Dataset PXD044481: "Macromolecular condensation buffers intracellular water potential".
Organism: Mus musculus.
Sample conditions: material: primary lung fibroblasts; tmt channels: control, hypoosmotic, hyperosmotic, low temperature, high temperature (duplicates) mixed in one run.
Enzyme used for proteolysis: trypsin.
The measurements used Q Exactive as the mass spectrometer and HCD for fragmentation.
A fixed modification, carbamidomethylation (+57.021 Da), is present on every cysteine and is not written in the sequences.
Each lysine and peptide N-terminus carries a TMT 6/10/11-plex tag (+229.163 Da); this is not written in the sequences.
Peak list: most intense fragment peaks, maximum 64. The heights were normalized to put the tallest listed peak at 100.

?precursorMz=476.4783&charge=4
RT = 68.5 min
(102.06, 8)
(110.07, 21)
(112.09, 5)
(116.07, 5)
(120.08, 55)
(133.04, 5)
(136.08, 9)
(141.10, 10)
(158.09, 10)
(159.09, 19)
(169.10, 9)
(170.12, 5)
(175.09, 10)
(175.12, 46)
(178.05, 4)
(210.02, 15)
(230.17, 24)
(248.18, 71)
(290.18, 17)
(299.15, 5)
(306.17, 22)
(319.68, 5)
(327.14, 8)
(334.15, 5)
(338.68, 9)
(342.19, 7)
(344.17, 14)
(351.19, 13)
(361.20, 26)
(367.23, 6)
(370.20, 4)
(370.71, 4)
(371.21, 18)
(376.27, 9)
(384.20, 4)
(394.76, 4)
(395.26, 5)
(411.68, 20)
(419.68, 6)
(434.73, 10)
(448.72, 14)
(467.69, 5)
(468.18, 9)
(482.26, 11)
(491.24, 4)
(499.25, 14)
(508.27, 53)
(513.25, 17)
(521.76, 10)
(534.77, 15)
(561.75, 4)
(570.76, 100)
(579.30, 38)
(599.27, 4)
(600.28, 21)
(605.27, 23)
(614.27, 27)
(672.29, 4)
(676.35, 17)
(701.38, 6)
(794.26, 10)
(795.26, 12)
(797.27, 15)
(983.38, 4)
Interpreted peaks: 102.06: Imm-E, 110.07: Imm-H, 112.09: Imm-R-NH3, 120.08: Imm-F, 141.10: PA-CO internal, 158.09: y1-NH3, 159.09: Imm-W, 169.10: PA internal, 175.12: y1, 230.17: intact tag, 319.68: b3^2, 334.15: FW internal, 338.68: y5^2, 344.17: y2-NH3, 361.20: y2, 367.23: b1, 384.20: b4^2, 448.72: b5^2, 482.26: b2, 491.24: y3-NH3, 508.27: y3, 513.25: b6^2, 561.75: b7-H2O^2, 570.76: b7^2, 579.30: y4, 605.27: b8-H2O^2, 614.27: b8^2, 676.35: y5
Leading candidate: HDREEEDSPAFWR
Match probability: 0.99
Theoretical neutral mass: 1901.8859 Da | Precursor error: -1.0 ppm | Matched intensity: 59% | Cleavages seen: 12 of 12 | Protein: Bis(5'-adenosyl)-triphosphatase (Fhit, O89106) | Position in protein: 120-132 | Observed mass: 1901.884 Da